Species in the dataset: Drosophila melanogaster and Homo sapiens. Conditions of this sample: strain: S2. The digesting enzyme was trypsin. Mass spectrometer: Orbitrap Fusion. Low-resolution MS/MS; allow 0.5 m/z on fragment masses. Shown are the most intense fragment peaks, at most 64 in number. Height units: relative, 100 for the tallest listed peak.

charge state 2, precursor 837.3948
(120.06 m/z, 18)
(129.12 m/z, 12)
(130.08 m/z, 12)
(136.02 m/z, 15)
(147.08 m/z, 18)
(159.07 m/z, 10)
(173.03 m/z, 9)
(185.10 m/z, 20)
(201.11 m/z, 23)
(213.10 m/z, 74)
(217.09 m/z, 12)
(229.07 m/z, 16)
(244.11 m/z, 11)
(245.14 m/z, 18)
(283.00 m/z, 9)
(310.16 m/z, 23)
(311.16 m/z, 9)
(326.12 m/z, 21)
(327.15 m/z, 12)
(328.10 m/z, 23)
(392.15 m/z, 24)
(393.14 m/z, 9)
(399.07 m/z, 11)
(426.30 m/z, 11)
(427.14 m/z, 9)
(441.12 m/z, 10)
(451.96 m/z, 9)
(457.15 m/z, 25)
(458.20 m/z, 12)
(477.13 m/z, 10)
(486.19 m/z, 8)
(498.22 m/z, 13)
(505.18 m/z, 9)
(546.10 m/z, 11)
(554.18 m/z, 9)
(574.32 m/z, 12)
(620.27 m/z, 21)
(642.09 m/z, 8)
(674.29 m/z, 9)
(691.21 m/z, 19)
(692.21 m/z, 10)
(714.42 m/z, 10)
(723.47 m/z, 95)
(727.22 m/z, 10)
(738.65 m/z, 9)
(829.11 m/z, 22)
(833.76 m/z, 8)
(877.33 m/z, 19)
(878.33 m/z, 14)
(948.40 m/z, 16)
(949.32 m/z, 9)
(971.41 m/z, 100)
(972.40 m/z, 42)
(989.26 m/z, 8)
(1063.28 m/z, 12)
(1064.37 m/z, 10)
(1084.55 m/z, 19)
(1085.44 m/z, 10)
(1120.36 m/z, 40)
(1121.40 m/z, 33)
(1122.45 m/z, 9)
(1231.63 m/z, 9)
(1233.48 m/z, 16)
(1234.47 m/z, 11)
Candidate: IDPDLGDAWAYFYK
P(correct): 99%
PTMs: none | Monoisotopic mass: 1672.7773 Da | Bonds covered: 12 of 13 | Organism: Drosophila melanogaster | Observed mass: 1672.775 Da | Order not shown by the fragments: I1-D2
Labelled peaks:
(120.06 m/z, 18) (F immonium)
(129.12 m/z, 12) (y1-H2O+)
(130.08 m/z, 12) (unknown)
(136.02 m/z, 15) (Y immonium)
(147.08 m/z, 18) (y1+)
(159.07 m/z, 10) (W immonium)
(173.03 m/z, 9) (unknown)
(185.10 m/z, 20) (unknown)
(201.11 m/z, 23) (a2+)
(213.10 m/z, 74) (unknown)
(217.09 m/z, 12) (unknown)
(229.07 m/z, 16) (b2+)
(244.11 m/z, 11) (unknown)
(245.14 m/z, 18) (unknown)
(283.00 m/z, 9) (unknown)
(310.16 m/z, 23) (y2+)
(311.16 m/z, 9) (unknown)
(326.12 m/z, 21) (b3+)
(327.15 m/z, 12) (unknown)
(328.10 m/z, 23) (unknown)
(392.15 m/z, 24) (unknown)
(393.14 m/z, 9) (unknown)
(399.07 m/z, 11) (unknown)
(426.30 m/z, 11) (unknown)
(427.14 m/z, 9) (unknown)
(441.12 m/z, 10) (b4+)
(451.96 m/z, 9) (unknown)
(457.15 m/z, 25) (y3+)
(458.20 m/z, 12) (unknown)
(477.13 m/z, 10) (unknown)
(486.19 m/z, 8) (unknown)
(498.22 m/z, 13) (unknown)
(505.18 m/z, 9) (unknown)
(546.10 m/z, 11) (unknown)
(554.18 m/z, 9) (b5+)
(574.32 m/z, 12) (unknown)
(620.27 m/z, 21) (y4+)
(642.09 m/z, 8) (unknown)
(674.29 m/z, 9) (y5-NH3+)
(691.21 m/z, 19) (y5+)
(692.21 m/z, 10) (y5+ isotope)
(714.42 m/z, 10) (unknown)
(723.47 m/z, 95) (y12++)
(727.22 m/z, 10) (unknown)
(738.65 m/z, 9) (unknown)
(829.11 m/z, 22) (unknown)
(833.76 m/z, 8) (unknown)
(877.33 m/z, 19) (y6+)
(878.33 m/z, 14) (y6+ isotope)
(948.40 m/z, 16) (y7+)
(949.32 m/z, 9) (y7+ isotope)
(971.41 m/z, 100) (unknown)
(972.40 m/z, 42) (unknown)
(989.26 m/z, 8) (unknown)
(1063.28 m/z, 12) (y8+)
(1064.37 m/z, 10) (y8+ isotope)
(1084.55 m/z, 19) (unknown)
(1085.44 m/z, 10) (unknown)
(1120.36 m/z, 40) (y9+)
(1121.40 m/z, 33) (y9+ isotope)
(1122.45 m/z, 9) (unknown)
(1231.63 m/z, 9) (unknown)
(1233.48 m/z, 16) (y10+)
(1234.47 m/z, 11) (y10+ isotope)